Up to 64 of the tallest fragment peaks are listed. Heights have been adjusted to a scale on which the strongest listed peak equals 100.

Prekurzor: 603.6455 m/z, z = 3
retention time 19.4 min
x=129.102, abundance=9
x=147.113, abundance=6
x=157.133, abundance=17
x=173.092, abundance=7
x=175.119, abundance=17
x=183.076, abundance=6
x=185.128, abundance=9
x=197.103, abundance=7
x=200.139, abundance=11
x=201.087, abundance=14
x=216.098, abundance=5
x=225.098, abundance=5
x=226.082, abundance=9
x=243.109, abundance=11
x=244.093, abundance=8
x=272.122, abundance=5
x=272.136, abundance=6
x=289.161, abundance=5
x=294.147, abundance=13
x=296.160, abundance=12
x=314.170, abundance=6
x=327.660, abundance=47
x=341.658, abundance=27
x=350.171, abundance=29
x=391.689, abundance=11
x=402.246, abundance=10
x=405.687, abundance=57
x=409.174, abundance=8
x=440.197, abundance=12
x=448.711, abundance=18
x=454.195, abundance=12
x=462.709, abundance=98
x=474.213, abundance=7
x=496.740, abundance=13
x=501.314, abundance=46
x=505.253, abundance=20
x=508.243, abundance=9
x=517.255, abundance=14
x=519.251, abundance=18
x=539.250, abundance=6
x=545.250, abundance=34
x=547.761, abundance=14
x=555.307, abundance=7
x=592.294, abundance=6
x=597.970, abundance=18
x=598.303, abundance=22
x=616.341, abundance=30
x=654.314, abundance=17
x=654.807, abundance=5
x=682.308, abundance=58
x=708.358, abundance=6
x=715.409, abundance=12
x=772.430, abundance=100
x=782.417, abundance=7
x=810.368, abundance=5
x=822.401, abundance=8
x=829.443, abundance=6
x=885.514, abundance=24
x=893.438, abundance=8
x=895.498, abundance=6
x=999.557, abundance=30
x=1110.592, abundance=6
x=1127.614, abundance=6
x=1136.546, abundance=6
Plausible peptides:
- GREMAHQNIGVDVLNR - 99%
Mods: none | Formula: C74H125N27O24S | Calculated mass: 1807.9111 Da | Precursor error: +1.9 ppm | Explained intensity: 68% | Bond coverage: 12 of 15 | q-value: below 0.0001 | Neutral mass: 1807.915 Da | Stretches of unproven order: G1-M4
What each peak is:
* 175.119 = y1
* 289.161 = y2
* 402.246 = y3
* 501.314 = y4
* 616.341 = y5
* 715.409 = y6
* 772.430 = y7
* 885.514 = y8
* 999.557 = y9
* 1127.614 = y10
* 474.213 = b4
* 545.250 = b5
* 682.308 = b6
* 341.658 = b6 2+
* 810.368 = b7
* 405.687 = b7 2+
* 462.709 = b8 2+
* 519.251 = b9 2+
* 547.761 = b10 2+
* 654.807 = b12 2+
* 272.136 = y2-NH3
* 1110.592 = y10-NH3
* 555.307 = y10-H2O 2+
* 197.103 = b2-NH3
* 454.195 = b8-NH3 2+
* 539.250 = b10-NH3 2+
* 517.255 = a5
* 654.314 = a6
* 597.970 = precursor-NH3 3+
* 243.109 = int QN
* 272.122 = int GVD
* 314.170 = int VDV
* 598.303 = precursor-NH3 3+ isotope

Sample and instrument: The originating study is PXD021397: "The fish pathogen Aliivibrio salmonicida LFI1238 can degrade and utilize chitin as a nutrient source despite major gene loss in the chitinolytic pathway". The analysed material came from Aliivibrio salmonicida LFI1238. Sample details: strain: LFI1238; medium: minimal medium with 1% beta-chitin as sole carbon source; time: mid-exponential phase. enzyme=trypsin. Recorded with HCD fragmentation (instrument: Q Exactive).